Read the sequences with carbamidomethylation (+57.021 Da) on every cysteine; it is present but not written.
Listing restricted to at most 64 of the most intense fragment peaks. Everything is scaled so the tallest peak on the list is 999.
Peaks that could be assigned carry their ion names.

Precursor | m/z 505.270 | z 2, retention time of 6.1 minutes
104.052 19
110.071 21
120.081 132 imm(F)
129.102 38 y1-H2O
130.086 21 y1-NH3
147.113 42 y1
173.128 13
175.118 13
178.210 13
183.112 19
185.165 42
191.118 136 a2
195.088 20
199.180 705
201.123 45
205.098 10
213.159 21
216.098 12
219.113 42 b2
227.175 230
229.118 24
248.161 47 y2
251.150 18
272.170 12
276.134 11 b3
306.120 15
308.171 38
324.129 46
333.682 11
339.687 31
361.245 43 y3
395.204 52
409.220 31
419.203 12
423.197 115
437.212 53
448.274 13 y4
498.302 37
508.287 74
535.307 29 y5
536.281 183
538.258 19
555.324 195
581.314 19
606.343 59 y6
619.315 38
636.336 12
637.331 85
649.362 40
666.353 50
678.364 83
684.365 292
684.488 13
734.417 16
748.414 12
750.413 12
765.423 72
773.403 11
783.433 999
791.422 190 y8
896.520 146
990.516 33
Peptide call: AFGQASSLTK
Reliability: 99%
Theoretical neutral mass: 1008.5240 Da; Bonds covered: 8 of 9; Order not fixed by the main ion series: A1-F2

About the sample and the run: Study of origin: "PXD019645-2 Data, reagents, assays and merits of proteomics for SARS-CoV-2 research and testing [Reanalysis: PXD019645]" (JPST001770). The peptides come from proteins digested with trypsin. Acquisition instrument: Orbitrap Fusion Lumos.